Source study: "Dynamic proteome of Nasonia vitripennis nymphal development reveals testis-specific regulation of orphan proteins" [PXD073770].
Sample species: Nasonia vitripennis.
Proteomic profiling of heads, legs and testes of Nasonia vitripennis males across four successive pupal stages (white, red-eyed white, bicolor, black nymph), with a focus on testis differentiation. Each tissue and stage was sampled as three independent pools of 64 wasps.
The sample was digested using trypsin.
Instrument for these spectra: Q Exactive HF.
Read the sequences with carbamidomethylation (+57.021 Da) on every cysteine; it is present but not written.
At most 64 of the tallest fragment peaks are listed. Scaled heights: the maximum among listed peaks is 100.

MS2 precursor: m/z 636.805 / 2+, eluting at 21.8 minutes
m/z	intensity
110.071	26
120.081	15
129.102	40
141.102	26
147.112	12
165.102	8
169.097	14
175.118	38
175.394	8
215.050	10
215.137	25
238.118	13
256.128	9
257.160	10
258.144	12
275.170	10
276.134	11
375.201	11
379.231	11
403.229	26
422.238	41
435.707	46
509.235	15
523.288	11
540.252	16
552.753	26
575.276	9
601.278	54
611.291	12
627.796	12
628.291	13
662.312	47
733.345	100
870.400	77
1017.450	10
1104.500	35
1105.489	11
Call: APSFHASGDVER
Reliability: 99%
Formula: C54H81N17O19
Species: Nasonia vitripennis
Observed mass: 1271.595 Da
Residues whose order the peaks leave open: G8-D9, V10-E11
Fragment ions: 733.345 (y7); 870.400 (y8); 601.278 (y11++); 662.312 (y6); 435.707 (y8++); 175.118 (y1); 1104.500 (y10); 403.229 (y3); 141.102 (a2); 110.071 (immonium H); 552.753 (y10++); 540.252 (b5); 509.235 (y9++); 120.081 (immonium F); 169.097 (b2); 238.118 (b3-H2O); 628.291 (precursor-NH3++); 627.796 (precursor-H2O++); 611.291 (b6); 256.128 (b3); 575.276 (y5)